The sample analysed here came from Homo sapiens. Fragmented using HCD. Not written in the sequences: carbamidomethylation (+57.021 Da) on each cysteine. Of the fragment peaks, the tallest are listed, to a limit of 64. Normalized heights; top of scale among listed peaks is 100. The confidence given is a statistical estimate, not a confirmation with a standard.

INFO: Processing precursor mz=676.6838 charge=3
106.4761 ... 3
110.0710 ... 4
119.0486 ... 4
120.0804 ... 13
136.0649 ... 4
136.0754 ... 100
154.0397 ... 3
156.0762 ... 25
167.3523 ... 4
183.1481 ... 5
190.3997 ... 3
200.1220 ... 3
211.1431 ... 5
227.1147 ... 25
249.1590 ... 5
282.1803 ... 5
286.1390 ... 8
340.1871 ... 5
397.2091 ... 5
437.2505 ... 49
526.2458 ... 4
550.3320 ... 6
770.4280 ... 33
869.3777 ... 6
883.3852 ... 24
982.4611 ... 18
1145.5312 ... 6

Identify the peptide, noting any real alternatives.
IPELGEEDVYIGYLPLAH (almost certain)

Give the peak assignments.
136.0754 Y immonium
437.2505 y4
770.4280 y7
156.0762 y1
227.1147 y2
982.4611 b9
550.3320 y5
1145.5312 b10
282.1803 PLA internal
183.1481 a2
211.1431 b2
397.2091 PELG internal
340.1871 b3
526.2458 PELGE internal
110.0710 H immonium